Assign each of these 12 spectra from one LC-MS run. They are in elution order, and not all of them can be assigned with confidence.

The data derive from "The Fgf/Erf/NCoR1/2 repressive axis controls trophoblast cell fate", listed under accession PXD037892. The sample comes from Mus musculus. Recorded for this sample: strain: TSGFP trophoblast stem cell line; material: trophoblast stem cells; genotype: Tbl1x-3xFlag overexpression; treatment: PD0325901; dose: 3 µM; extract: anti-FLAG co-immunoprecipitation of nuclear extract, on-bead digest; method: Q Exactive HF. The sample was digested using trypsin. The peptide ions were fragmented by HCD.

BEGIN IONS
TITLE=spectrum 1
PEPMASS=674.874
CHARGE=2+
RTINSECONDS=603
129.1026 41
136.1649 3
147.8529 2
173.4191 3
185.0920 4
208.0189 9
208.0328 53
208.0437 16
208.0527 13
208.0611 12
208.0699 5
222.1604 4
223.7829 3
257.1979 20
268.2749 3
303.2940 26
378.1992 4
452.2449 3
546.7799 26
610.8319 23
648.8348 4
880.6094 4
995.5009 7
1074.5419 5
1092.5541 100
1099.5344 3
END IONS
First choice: unknown
Measured neutral mass: 1347.733 Da

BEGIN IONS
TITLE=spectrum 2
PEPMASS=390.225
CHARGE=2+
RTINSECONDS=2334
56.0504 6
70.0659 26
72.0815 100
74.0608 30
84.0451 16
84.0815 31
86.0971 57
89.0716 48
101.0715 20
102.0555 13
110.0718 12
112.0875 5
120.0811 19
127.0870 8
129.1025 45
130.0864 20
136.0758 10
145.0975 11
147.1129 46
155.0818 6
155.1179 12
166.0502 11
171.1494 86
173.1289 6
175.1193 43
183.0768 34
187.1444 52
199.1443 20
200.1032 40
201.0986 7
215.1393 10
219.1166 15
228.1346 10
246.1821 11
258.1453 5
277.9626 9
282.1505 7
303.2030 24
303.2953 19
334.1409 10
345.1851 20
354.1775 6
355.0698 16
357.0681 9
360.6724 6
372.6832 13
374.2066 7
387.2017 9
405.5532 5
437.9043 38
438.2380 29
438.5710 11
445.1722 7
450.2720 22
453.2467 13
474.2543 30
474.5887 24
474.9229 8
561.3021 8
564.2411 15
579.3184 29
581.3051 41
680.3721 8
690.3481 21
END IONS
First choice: VTGFLSR, probability 50%; none of these, probability 50%
Measured neutral mass: 778.435 Da
What each peak is: {"imm. V": 72.08, "imm. T": 74.06, "imm. L/I": 86.10, "imm. R-NH3": 112.09, "imm. F": 120.08, "a2": 173.13, "y1": 175.12, "b3": 258.15, "b4-H2O": 387.20, "y5": 579.32, "y6": 680.37}

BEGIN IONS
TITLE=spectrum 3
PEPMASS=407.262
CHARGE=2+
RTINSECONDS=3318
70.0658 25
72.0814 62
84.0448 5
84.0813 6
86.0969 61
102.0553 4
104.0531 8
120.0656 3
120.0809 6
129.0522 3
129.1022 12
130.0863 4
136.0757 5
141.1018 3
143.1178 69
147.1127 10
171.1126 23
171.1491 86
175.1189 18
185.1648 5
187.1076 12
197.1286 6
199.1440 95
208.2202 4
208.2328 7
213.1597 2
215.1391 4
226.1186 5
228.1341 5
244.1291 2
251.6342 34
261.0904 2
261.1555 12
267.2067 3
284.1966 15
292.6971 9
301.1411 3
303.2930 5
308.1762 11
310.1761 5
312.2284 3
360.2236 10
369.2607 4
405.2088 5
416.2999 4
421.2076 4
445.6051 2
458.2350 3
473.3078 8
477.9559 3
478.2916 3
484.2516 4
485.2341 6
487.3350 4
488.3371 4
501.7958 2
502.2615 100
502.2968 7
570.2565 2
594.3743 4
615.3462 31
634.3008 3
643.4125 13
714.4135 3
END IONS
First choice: GILGVNLK, probability 30%; none of these, probability 70%
Measured neutral mass: 812.509 Da
What each peak is: {"imm. V": 72.08, "imm. K-NH3": 84.08, "imm. L/I": 86.10, "y1-H2O": 129.10, "y1-NH3": 130.09, "a2": 143.12, "y1": 147.11, "b2": 171.11, "b3": 284.20, "y4": 473.31, "y6": 643.41}
Probably co-isolated: VVIPTER (2+), giving y1 175.12, b2 199.14, b3 312.23, y3 405.21, y4 502.26, y5 615.35, y6 714.41

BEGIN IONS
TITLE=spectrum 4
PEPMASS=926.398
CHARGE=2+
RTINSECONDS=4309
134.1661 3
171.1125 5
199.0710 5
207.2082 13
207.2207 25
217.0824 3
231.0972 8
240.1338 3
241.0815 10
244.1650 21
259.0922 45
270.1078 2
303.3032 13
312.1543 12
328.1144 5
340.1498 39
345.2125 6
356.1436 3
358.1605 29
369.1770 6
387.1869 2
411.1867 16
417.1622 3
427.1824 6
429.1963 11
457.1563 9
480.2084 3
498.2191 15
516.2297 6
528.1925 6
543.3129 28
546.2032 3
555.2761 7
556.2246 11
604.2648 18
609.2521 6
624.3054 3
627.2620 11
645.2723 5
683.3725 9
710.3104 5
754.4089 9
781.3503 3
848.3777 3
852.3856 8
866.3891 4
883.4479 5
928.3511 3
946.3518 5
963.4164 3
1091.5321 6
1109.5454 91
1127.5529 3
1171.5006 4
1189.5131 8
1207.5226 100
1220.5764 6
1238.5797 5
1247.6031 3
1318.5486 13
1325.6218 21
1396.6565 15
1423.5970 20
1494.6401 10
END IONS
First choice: no peptide assigned
Measured neutral mass: 1850.781 Da

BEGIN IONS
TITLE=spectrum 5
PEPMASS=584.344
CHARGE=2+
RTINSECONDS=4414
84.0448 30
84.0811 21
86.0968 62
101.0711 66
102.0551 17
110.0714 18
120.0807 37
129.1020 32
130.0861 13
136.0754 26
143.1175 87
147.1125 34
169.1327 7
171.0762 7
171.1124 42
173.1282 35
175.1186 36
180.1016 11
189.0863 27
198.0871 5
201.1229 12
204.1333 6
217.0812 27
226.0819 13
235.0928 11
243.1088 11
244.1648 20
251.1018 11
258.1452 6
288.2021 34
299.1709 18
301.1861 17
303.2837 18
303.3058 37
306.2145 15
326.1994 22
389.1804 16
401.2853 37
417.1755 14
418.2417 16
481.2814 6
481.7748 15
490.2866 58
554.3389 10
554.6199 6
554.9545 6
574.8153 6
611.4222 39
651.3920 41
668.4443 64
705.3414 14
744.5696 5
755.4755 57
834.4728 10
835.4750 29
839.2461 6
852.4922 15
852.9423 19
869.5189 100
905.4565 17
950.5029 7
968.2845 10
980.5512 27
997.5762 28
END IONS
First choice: no peptide assigned
Measured neutral mass: 1166.673 Da

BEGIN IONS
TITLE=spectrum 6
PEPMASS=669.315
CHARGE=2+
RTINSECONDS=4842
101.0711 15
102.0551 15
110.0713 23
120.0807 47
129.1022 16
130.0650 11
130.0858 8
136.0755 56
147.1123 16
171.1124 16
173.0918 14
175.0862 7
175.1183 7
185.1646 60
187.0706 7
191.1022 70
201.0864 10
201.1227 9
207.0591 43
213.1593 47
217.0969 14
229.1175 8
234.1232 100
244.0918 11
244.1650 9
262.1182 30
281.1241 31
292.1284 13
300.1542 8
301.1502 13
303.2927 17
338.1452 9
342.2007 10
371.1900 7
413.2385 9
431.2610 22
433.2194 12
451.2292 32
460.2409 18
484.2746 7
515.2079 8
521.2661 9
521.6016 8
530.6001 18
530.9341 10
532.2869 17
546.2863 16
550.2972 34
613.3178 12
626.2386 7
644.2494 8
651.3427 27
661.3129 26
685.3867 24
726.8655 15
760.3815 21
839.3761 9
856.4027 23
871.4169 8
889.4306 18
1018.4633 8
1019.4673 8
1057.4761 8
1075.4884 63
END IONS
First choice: unknown
Measured neutral mass: 1336.615 Da
Seems to contain ions of: NFGEEVDDGNLK (2+), giving y1 147.11, b2 262.12, y4 431.26, y5 546.29, y6 661.31, y7 760.38, y8 889.43, y9 1018.46, y10 1075.49

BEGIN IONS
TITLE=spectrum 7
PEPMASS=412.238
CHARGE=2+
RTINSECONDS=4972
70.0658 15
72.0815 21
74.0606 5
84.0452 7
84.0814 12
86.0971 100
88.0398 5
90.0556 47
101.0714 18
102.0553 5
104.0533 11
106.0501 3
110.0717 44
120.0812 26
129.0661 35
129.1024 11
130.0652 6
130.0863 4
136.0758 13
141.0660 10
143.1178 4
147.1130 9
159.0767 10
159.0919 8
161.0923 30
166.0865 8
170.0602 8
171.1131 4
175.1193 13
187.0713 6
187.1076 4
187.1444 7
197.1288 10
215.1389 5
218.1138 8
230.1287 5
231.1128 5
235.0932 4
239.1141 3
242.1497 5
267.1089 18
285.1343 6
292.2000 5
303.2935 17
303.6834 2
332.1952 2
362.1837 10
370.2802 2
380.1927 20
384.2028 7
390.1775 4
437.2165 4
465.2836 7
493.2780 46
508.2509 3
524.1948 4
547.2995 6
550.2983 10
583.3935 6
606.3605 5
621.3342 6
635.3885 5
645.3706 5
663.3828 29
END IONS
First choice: EHLQILA, probability 55%; none of these, probability 45%
Measured neutral mass: 822.461 Da
What each peak is: {"imm. E-H2O": 84.05, "imm. L/I": 86.10, "y1": 90.06, "imm. Q": 101.07, "a1": 102.06, "imm. H": 110.07, "a2": 239.11, "b2": 267.11, "b3-H2O": 362.18, "b3": 380.19, "b4": 508.25, "b5": 621.33}

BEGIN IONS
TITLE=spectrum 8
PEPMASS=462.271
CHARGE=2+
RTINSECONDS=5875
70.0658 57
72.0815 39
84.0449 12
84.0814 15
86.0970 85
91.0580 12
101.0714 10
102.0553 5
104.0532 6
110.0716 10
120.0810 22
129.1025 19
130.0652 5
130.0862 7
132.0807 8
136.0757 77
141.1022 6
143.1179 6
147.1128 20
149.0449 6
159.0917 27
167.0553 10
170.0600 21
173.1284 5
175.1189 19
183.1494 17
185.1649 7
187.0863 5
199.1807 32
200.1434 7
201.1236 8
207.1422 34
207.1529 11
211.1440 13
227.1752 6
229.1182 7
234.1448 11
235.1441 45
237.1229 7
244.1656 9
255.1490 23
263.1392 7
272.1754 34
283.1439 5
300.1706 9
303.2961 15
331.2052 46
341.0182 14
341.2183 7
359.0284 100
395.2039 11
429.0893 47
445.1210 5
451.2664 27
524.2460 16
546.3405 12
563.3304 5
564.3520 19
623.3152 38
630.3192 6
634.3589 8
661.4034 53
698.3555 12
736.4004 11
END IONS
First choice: no peptide assigned
Measured neutral mass: 922.527 Da

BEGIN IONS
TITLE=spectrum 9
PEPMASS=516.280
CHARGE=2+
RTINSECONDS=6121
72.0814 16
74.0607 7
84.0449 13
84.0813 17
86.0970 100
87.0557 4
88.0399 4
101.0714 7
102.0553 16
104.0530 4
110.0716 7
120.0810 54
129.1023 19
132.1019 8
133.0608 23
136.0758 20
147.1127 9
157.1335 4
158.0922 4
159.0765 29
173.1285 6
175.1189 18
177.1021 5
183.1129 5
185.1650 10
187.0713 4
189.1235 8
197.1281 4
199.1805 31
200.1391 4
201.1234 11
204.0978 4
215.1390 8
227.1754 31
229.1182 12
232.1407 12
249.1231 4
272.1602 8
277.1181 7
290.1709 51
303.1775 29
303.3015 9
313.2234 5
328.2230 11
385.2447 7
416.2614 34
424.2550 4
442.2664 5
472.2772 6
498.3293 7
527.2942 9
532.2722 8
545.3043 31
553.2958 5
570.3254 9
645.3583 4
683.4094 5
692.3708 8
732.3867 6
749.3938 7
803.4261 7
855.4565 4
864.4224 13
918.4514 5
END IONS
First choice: LDANRLSDK, probability 40%; none of these, probability 60%
Measured neutral mass: 1030.545 Da
What each peak is: {"imm. L/I": 86.10, "y1": 147.11, "a2": 201.12, "b2": 229.12, "a3": 272.16, "y6": 732.39, "y7": 803.43, "y8": 918.45}

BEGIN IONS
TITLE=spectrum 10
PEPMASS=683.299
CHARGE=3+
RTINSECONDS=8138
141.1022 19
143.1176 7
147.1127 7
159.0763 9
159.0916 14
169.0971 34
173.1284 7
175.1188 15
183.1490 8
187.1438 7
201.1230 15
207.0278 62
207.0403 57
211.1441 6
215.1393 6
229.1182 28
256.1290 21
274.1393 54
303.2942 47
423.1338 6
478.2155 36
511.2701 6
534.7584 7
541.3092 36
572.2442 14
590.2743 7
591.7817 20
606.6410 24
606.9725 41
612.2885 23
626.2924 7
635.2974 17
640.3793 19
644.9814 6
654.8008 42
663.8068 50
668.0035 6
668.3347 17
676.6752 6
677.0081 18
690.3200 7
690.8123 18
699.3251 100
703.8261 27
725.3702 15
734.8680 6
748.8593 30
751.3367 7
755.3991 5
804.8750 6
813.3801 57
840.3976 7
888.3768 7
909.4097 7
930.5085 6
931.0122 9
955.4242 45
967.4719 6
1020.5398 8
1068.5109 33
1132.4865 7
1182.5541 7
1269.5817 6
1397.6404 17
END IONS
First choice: not identified
Measured neutral mass: 2046.875 Da

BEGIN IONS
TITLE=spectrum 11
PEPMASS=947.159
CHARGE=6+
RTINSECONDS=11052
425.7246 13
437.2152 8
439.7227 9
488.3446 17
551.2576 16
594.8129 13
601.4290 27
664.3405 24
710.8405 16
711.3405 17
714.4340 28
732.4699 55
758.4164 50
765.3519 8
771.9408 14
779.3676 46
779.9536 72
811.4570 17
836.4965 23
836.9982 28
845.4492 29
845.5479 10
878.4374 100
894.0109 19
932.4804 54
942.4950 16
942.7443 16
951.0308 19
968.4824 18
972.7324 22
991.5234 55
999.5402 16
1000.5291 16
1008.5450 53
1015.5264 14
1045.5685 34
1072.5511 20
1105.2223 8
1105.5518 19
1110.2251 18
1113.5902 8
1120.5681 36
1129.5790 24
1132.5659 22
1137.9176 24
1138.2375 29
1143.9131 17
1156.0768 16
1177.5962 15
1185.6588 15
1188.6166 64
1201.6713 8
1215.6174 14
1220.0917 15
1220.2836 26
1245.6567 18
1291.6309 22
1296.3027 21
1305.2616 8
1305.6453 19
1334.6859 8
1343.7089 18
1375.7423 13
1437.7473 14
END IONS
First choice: unassigned
Measured neutral mass: 5676.910 Da

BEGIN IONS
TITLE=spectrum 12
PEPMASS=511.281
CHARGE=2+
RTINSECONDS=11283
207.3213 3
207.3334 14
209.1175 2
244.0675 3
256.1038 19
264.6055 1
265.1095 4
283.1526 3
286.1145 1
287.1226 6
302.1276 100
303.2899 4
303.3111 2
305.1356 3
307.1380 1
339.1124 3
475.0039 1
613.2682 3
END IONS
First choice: no reliable match
Measured neutral mass: 1020.547 Da